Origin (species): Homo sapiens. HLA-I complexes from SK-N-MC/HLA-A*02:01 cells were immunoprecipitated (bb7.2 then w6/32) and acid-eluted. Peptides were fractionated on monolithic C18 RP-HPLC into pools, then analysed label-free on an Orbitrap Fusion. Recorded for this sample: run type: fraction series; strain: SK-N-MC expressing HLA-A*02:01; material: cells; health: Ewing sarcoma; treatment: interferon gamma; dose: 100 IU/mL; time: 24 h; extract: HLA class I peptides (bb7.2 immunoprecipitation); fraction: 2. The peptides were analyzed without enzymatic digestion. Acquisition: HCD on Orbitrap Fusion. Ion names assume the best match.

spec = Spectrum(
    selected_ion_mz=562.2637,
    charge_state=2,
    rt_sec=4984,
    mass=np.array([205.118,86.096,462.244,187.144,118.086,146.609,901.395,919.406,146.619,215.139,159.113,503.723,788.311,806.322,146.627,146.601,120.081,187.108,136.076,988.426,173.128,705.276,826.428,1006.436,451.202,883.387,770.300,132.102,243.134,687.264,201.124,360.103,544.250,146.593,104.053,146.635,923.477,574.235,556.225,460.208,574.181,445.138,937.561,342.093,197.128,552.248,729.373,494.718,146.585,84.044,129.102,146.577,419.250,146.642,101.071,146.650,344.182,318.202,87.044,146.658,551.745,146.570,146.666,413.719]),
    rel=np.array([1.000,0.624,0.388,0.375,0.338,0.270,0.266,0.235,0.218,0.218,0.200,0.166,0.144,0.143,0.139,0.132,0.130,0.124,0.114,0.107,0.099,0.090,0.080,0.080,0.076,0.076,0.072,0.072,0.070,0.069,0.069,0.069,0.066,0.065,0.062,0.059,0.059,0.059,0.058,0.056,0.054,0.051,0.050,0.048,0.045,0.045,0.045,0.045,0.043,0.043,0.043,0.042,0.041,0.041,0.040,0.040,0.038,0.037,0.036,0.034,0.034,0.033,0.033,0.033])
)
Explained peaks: immonium E-H2O (84.044), immonium L/I (86.096), immonium M (104.053), y1 (118.086), int IS-CO (173.128), y2-H2O (187.108), a2 (187.144), b2-H2O (197.128), int IS (201.124), y2 (205.118), b2 (215.139), int LE (243.134), y3 (318.202), int EDD-H2O (342.093), b3 (344.182), int EDD (360.103), y4 (419.250), b5-H2O (556.225), b5 (574.235), b6-H2O (687.264), b6 (705.276), b7-H2O (788.311), b7 (806.322), b8-H2O (901.395), b8 (919.406), b9-H2O (988.426), b9 (1006.436)
Call: TLEDDMTISV
Chance of being right: 99%
Chemical formula: C46H78N10O20S | Monoisotopic mass: 1122.5115 Da | Mass error: +1.2 ppm | Intensity explained: 59% | Bonds covered: 7 of 9 | Protein match: Squalene synthase (FDFT1, P37268) | Taxon: Homo sapiens | Measured neutral mass: 1122.513 Da